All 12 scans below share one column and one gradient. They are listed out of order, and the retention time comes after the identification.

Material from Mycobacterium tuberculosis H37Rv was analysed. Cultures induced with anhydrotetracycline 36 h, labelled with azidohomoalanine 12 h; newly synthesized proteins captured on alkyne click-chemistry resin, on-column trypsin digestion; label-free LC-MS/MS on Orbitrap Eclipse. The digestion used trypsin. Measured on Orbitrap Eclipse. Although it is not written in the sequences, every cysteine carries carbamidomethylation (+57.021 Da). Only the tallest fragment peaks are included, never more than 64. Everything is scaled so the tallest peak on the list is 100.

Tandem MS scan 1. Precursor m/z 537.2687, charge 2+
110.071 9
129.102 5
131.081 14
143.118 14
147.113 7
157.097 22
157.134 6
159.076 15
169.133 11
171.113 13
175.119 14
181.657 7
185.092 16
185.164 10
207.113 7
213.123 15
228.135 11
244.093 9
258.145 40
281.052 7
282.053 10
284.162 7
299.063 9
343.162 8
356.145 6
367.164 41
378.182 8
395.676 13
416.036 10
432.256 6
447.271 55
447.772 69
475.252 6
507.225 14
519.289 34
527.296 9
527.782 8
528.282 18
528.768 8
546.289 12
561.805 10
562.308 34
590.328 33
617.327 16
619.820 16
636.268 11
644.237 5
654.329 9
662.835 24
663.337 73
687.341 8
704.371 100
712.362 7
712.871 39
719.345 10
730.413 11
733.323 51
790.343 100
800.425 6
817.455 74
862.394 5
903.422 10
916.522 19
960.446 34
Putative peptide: LGLGPEECAK
Match confidence: confident, 99%
Other possibilities: none in contention
Annotated peaks: 790.343 y7, 733.323 y6, 367.164 y6²⁺, 960.446 y9, 143.118 a2, 507.225 y4, 171.113 b2, 395.676 y7²⁺, 636.268 y5, 228.135 internal GLG, 903.422 y8, 378.182 y3, 147.113 y1, 356.145 internal PEE, 129.102 y1-H2O
Likely interfering peptide: SAVLNASSVAR (2+), giving 159.076 b2, 175.119 y1, 258.145 b3, 432.256 y4, 519.289 y5, 590.328 y6, 704.371 y7, 817.455 y8, 916.522 y9
Elution time: 48.3 minutes

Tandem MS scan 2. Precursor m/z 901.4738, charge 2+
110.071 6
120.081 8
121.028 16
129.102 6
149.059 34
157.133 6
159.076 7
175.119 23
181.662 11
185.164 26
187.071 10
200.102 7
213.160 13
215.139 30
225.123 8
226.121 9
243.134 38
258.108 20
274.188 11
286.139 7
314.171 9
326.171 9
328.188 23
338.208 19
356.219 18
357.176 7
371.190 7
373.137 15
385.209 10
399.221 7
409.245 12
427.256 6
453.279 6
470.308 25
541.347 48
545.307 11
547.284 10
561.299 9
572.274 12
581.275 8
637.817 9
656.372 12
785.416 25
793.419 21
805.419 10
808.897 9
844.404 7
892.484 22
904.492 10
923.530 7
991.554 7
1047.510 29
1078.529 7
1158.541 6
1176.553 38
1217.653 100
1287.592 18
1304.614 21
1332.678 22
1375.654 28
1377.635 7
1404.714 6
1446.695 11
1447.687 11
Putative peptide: LVDAADPEVVFVSGEVR
Match confidence: confident, 99%
Other possibilities: none in contention
Annotated peaks: 1217.653 y11, 185.164 a2, 175.119 y1, 328.188 b3, 892.484 y8, 1332.678 y12, 793.419 y7, 258.108 internal DAA, 373.137 internal DAAD, 213.160 b2, 274.188 y2, 547.284 y5, 326.171 internal PEV, 120.081 imm. F, 991.554 y9, 286.139 internal VDA, 357.176 internal VDAA, 399.221 b4
Likely interfering peptide: ELLAAQEFDEDAPVVR (2+), giving 243.134 b2, 356.219 b3, 427.256 b4, 470.308 y4, 541.347 y5, 656.372 y6, 785.416 y7, 1047.510 y9, 1176.553 y10, 1304.614 y11, 1375.654 y12
Elution time: 93.6 minutes

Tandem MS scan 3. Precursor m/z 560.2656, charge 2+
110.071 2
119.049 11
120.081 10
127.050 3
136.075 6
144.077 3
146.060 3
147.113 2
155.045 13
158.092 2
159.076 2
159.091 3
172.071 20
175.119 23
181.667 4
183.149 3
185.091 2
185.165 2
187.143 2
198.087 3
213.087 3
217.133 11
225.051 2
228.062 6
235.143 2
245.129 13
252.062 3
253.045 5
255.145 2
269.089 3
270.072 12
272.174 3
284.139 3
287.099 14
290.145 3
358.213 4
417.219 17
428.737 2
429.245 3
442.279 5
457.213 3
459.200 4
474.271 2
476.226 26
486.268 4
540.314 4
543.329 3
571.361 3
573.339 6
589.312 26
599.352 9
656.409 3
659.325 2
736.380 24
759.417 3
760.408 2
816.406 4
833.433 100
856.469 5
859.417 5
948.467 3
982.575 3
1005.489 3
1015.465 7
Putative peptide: NGDPFIWDR
Match confidence: confident, 99%
Other possibilities: none in contention
Annotated peaks: 833.433 y6, 589.312 y4, 476.226 y3, 736.380 y5, 175.119 y1, 172.071 b2, 417.219 y6²⁺, 287.099 b3, 245.129 internal PF, 155.045 b2-NH3, 270.072 b3-NH3, 217.133 internal PF-CO, 120.081 imm. F, 816.406 y6-NH3, 459.200 y3-NH3, 358.213 internal PFI, 290.145 y2, 948.467 y7, 144.077 a2, 269.089 b3-H2O, 159.091 imm. W, 1005.489 y8, 213.087 internal DP, 158.092 y1-NH3, 659.325 internal PFIWD, 185.091 internal DP-CO
Elution time: 84.5 minutes

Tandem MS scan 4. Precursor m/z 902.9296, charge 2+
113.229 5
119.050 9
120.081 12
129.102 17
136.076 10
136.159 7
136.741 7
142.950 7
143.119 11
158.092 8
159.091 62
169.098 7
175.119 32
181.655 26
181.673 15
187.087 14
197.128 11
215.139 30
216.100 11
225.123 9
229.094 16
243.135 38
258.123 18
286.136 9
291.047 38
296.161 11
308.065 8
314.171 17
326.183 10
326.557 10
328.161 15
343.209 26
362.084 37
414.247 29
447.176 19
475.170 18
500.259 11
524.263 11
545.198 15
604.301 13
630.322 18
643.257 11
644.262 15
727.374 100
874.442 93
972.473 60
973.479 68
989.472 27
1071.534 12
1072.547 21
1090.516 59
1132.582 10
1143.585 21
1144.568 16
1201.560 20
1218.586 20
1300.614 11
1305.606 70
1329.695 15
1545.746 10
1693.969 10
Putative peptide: ELAWSQTDFPSEAPAR
Match confidence: confident, 99%
Other possibilities: none in contention
Annotated peaks: 727.374 y7, 874.442 y8, 1305.606 y12, 159.091 imm. W, 1090.516 y10, 243.135 b2, 175.119 y1, 215.139 a2, 414.247 y4, 989.472 y9, 343.209 y3, 1218.586 y11, 1201.560 y11-NH3, 258.123 internal AW, 630.322 y6, 314.171 b3, 120.081 imm. F, 296.161 b3-H2O, 216.100 internal SQ, 326.183 y3-NH3, 225.123 b2-H2O, 158.092 y1-NH3, 169.098 internal AP
Elution time: 84.9 minutes

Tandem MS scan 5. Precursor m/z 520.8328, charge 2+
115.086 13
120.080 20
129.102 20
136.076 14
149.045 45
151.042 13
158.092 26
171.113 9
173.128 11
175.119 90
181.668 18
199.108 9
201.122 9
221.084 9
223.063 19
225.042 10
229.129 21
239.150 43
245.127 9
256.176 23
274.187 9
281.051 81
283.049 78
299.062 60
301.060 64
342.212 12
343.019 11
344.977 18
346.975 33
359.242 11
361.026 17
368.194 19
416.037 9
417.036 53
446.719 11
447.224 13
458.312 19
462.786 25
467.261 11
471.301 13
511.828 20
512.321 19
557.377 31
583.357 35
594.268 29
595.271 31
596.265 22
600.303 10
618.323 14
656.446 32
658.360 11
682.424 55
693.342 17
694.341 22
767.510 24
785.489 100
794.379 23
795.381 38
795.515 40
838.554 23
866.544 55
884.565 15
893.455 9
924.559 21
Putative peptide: VREVVVLAR
Match confidence: confident, 99%
Other possibilities: none in contention
Annotated peaks: 785.489 y7, 175.119 y1, 682.424 b6, 866.544 b8, 239.150 b2-NH3, 795.515 b7, 583.357 b5, 656.446 y6, 557.377 y5, 158.092 y1-NH3, 462.786 y8-NH3²⁺, 767.510 a7, 256.176 b2, 838.554 a8, 229.129 y2-NH3, 924.559 y8-NH3, 511.828 p-H2O²⁺, 458.312 y4, 368.194 b3-NH3, 512.321 p-NH3²⁺, 471.301 y8²⁺, 342.212 y3-NH3, 467.261 b4-NH3, 359.242 y3
Elution time: 51.0 minutes

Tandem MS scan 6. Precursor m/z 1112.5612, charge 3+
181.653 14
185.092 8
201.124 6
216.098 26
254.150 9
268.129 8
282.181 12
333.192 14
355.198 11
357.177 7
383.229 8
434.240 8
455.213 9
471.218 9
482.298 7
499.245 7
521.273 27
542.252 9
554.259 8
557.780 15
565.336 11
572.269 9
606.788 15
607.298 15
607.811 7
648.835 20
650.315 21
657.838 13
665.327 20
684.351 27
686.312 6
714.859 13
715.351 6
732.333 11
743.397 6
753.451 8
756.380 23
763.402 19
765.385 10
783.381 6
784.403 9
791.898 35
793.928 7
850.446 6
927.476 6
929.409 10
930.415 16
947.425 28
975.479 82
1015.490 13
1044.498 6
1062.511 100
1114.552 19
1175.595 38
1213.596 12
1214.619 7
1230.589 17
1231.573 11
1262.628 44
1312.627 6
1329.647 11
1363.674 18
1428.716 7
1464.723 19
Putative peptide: SQPSTANGGFPSVVVTAVTATTSISPDIESTWK
Match confidence: confident, 99%
Other possibilities: none in contention
Annotated peaks: 1062.511 y9, 975.479 y8, 1262.628 y11, 1175.595 y10, 947.425 b10, 521.273 y4, 216.098 b2, 650.315 y5, 1464.723 y13, 763.402 y6, 1363.674 y12, 333.192 y2, 1329.647 b14, 929.409 b10-H2O, 471.218 internal PSTAN, 572.269 b6, 455.213 internal PDIE, 434.240 y3, 554.259 b6-H2O, 185.092 internal PS, 383.229 internal PSVV, 482.298 internal PSVVV, 1428.716 b15, 357.177 internal PSTA, 1044.498 y9-H2O, 686.312 b7, 201.124 internal VT, 1312.627 b14-NH3
Elution time: 117.2 minutes

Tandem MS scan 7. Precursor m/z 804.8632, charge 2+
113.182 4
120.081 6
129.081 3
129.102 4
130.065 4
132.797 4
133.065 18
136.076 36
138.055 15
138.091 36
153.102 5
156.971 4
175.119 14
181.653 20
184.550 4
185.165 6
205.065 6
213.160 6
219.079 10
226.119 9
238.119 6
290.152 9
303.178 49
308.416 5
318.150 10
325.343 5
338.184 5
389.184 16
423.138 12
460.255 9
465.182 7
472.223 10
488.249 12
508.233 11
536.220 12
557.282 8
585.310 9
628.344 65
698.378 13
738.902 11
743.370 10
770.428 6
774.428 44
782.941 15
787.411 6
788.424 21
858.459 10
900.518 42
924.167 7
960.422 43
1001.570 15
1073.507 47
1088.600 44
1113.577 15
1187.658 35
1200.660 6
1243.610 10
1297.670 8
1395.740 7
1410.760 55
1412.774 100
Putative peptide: AM[Oxidation]M[Oxidation]GILGCDPLDQR
Match confidence: confident, 99%
Other possibilities: none in contention
Annotated peaks: 628.344 y5, 303.178 y2, 1073.507 y9, 960.422 y8, 175.119 y1, 423.138 b4, 536.220 b5, 472.223 b5-CH4SO, 1243.610 y11, 318.150 internal M[Oxidation]GI, 219.079 b2, 743.370 y6, 585.310 b6-CH4SO, 465.182 internal M[Oxidation]M[Oxidation]GI
Elution time: 79.4 minutes

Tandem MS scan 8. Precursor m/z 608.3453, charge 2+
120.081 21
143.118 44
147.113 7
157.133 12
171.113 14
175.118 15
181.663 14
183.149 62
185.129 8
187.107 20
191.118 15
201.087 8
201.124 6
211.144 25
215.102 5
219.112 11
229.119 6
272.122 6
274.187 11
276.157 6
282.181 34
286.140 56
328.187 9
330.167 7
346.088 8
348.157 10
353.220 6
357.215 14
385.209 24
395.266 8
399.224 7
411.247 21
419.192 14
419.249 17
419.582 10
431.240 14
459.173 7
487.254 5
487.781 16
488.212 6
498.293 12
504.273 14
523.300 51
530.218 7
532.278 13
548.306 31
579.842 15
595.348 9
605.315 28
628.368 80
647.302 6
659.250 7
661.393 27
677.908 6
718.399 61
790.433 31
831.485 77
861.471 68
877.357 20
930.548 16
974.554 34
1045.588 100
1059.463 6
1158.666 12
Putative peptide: GLDVLLTDLEK
Match confidence: confident, 99%
Other possibilities: none in contention
Annotated peaks: 1045.588 y9, 831.485 y7, 718.399 y6, 286.140 b3, 523.300 y9²⁺, 143.118 a2, 605.315 y5, 385.209 b4, 187.107 internal DV-CO, 930.548 y8, 579.842 y10²⁺, 171.113 b2, 504.273 y4, 357.215 a4, 498.293 b5, 1158.666 y10, 328.187 internal LDV, 147.113 y1, 330.167 internal LTD, 276.157 y2, 201.124 internal LD-CO, 229.119 internal LD, 215.102 internal DV
Likely interfering peptide: FAEALDDDLSVPIALAEIHHVR (4+), giving 175.118 y1, 219.112 b2, 274.187 y2, 348.157 b3, 411.247 y3, 419.192 b4, 532.278 b5, 548.306 y4, 647.302 b6, 661.393 y5, 790.433 y6, 861.471 y7, 877.357 b8, 974.554 y8
Elution time: 102.4 minutes

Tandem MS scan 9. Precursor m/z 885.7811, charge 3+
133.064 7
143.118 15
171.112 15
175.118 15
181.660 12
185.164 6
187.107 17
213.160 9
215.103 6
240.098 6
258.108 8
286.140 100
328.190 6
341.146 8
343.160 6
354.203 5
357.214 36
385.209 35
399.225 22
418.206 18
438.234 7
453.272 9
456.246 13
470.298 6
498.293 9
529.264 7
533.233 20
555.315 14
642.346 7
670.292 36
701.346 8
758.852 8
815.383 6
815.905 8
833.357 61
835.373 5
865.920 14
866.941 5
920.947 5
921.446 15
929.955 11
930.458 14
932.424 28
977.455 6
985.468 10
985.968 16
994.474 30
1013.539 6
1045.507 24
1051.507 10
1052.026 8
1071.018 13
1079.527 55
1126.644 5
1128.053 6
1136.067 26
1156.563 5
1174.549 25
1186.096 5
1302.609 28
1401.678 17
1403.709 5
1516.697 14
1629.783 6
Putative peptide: VADVLGIEQTIDVQELVYHDQDR
Match confidence: confident, 99%
Other possibilities: none in contention
Annotated peaks: 286.140 b3, 833.357 y6, 1079.527 y18²⁺, 357.214 a4, 670.292 y5, 385.209 b4, 994.474 y16²⁺, 1302.609 y10, 932.424 y7, 1136.067 y19²⁺, 1174.549 y9, 1045.507 y8, 399.225 internal ADVL, 533.233 y4, 418.206 y3, 1401.678 y11, 187.107 internal DV-CO, 985.968 y16-NH3²⁺, 175.118 y1, 143.118 a2, 921.446 y15-NH3²⁺, 171.112 b2, 1516.697 y12, 930.458 y15²⁺ iso1, 865.920 y14²⁺, 555.315 b6, 456.246 internal IDVQ, 1071.018 y18-NH3²⁺, 929.955 y15²⁺, 985.468 y16-H2O²⁺, 498.293 b5, 213.160 internal VL, 701.346 y11²⁺, 758.852 y12²⁺, 258.108 internal EQ, 328.190 internal DVL, 240.098 internal EQ-H2O, 1629.783 y13, 185.164 internal VL-CO, 470.298 a5, 343.160 internal DVQ, 215.103 internal DV, 920.947 y15-H2O²⁺
Elution time: 104.6 minutes

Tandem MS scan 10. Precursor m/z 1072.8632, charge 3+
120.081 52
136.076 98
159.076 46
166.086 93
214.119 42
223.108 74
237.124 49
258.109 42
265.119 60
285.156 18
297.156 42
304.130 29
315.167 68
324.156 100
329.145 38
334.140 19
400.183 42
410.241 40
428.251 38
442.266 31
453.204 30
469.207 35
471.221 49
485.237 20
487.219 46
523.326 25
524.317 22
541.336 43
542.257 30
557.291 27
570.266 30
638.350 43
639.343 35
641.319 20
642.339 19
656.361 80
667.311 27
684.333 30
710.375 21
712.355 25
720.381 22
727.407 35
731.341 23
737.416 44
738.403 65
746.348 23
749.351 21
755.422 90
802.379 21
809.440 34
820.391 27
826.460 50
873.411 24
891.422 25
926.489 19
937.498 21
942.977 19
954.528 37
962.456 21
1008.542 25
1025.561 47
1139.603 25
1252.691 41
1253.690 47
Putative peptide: VNTLLDVAQANLGEAAGTYVAADAAAASTYTGF
Match confidence: confident, 98%
Other possibilities: none in contention
Annotated peaks: 324.156 y3, 136.076 imm. Y, 166.086 y1, 755.422 b7, 656.361 b6, 223.108 y2, 315.167 b3, 738.403 b7-NH3, 265.119 internal TY, 120.081 imm. F, 826.460 b8, 237.124 internal TY-CO, 1025.561 b10, 1253.690 b12 iso1, 487.219 y4, 159.076 internal GT, 737.416 b7-H2O, 541.336 b5, 638.350 b6-H2O, 214.119 b2, 258.109 internal GEA, 297.156 b3-H2O, 1252.691 b12, 410.241 b4-H2O, 428.251 b4, 329.145 internal GEAA, 954.528 b9, 469.207 y4-H2O, 809.440 b8-NH3, 442.266 internal NTLL, 1008.542 b10-NH3, 1139.603 b11, 523.326 b5-H2O, 937.498 b9-NH3, 285.156 internal NLG
Elution time: 120.2 minutes

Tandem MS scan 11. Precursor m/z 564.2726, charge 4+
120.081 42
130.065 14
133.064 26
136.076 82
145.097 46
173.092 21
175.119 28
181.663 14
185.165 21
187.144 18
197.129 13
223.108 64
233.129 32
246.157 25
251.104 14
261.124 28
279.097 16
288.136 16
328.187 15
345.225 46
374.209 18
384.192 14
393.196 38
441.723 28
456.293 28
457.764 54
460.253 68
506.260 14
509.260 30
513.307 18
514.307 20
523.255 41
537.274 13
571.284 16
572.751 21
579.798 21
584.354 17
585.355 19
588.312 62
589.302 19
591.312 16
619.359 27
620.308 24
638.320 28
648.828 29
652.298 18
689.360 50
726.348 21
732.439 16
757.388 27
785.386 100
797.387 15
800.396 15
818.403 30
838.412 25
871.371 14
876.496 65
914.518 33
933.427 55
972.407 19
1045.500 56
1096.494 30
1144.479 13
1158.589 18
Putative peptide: RHGWTFPYLYDETQDVAR
Match confidence: confident, 99%
Other possibilities: none in contention
Annotated peaks: 785.386 b6, 136.076 imm. Y, 460.253 y4, 588.312 y5, 1045.500 b8, 933.427 y8, 689.360 y6, 345.225 y3, 120.081 imm. F, 523.255 b8²⁺, 393.196 b6²⁺, 233.129 internal PY-CO, 818.403 y7, 1096.494 y9, 441.723 b7²⁺, 175.119 y1, 638.320 b5, 261.124 internal PY, 757.388 a6, 246.157 y2, 620.308 b5-H2O, 726.348 y12-H2O²⁺, 579.798 b9²⁺, 1158.589 b9, 374.209 internal PYL, 652.298 internal PYLYD, 571.284 y5-NH3, 279.097 internal YD, 288.136 internal WT, 800.396 y7-H2O, 251.104 internal YD-CO, 384.192 b6-H2O²⁺, 537.274 b4
Elution time: 92.3 minutes

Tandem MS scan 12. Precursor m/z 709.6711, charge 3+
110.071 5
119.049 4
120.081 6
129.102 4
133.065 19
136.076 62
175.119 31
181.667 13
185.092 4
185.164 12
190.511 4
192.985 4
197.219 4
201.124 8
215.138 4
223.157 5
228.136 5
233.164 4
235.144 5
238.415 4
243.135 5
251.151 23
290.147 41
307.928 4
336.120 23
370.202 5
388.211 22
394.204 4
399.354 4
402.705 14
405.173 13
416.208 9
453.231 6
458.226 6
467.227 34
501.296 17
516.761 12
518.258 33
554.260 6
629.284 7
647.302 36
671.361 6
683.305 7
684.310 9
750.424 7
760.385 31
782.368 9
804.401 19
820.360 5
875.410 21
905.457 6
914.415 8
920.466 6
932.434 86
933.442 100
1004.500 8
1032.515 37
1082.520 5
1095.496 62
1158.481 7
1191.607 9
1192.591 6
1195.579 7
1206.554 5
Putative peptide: LHHISTDEVYGDLELDDR
Match confidence: confident, 99%
Other possibilities: none in contention
Annotated peaks: 933.442 b8, 932.434 y8, 136.076 imm. Y, 1095.496 y9, 290.147 y2, 1032.515 b9, 647.302 y5, 467.227 b8²⁺, 518.258 y4, 175.119 y1, 760.385 y6, 336.120 internal YGD, 251.151 b2, 388.211 b3, 875.410 y7, 804.401 b7, 501.296 b4, 402.705 b7²⁺, 405.173 y3, 516.761 b9²⁺, 684.310 b12²⁺, 914.415 y8-H2O, 201.124 internal IS, 1195.579 b10, 629.284 y5-H2O, 671.361 b6-H2O, 458.226 b8-H2O²⁺, 243.135 internal LE, 370.202 b3-H2O, 223.157 a2, 110.071 imm. H, 215.138 internal LE-CO
Elution time: 75.3 minutes